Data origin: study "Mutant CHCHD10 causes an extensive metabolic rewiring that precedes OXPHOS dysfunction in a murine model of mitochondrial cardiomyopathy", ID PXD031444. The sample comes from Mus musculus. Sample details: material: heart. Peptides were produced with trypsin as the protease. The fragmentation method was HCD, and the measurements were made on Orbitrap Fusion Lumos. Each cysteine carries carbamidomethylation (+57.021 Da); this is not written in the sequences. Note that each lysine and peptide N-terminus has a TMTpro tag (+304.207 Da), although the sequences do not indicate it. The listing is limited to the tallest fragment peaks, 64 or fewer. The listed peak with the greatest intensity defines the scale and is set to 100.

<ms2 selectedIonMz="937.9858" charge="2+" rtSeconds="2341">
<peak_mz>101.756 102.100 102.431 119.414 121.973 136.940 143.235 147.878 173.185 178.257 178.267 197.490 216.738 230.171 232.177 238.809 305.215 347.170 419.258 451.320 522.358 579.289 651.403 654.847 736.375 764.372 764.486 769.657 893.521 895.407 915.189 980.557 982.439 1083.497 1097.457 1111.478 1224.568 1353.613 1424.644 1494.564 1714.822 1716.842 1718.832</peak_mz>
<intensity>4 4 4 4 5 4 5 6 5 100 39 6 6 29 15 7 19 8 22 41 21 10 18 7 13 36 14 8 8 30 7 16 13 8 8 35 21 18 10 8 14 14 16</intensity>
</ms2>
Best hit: NCGQMSEIEAK (secure, 99%)
Calculated mass: 1873.9523 Da
Error: +2.5 ppm
Bonds covered: 9 of 10
Source protein: Talin-1 (Tln1, P26039)
Residues: 285-295
Measured neutral mass: 1873.957 Da
Residues whose order the peaks leave open: G3-Q4
Interpreted peaks: y(1) at 451.32 | y(2) at 522.36 | y(3) at 651.40 | y(4) at 764.49 | y(5) at 893.52 | y(6) at 980.56 | b(1) at 419.26 | b(2) at 579.29 | b(4) at 764.37 | b(5) at 895.41 | b(6) at 982.44 | b(7) at 1111.48 | b(8) at 1224.57 | b(9) at 1353.61 | b(10) at 1424.64 | a(4) at 736.38 | tag ion at 305.22